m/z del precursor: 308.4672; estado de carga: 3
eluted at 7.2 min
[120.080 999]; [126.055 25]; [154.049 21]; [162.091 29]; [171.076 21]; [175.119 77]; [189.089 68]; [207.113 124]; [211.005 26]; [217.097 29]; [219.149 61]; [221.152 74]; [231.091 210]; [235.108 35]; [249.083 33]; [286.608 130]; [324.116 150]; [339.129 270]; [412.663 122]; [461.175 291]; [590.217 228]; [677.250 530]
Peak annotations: 175.119: y1 +R, 324.116: y2 +C[Methylthio], 461.175: y3 +H, 231.091: y3(2+), 590.217: y4 +E, 677.250: y5 +S, 339.129: y5(2+), 412.663: y6(2+) +F, 154.049: y2-NH3(2+), 286.608: y4-H2O(2+), 219.149: a2, 207.113: internal FS-CO, 217.097: internal FS-H2O, 235.108: internal FS, 120.080: immonium F
Proposed sequence: VFSEHC[Methylthio]R - secure
PTMs: methylthio (MMTS) blocking on C6
Theoretical neutral mass: 922.3789 Da
Mass error: +0.9 ppm
Bonds covered: 6 of 6
Protein: Mucin-5B (MUC5B, Q9HC84)
Location: 102-108
Specificity: one end was not made by the enzyme
Order taken from the database: none

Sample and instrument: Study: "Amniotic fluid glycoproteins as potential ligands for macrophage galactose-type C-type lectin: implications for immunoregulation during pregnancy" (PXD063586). Origin (species): Homo sapiens. Sample details: material: amniotic fluid. Protein cleavage by trypsin. Tandem mass spectra were obtained on Orbitrap Exploris 480.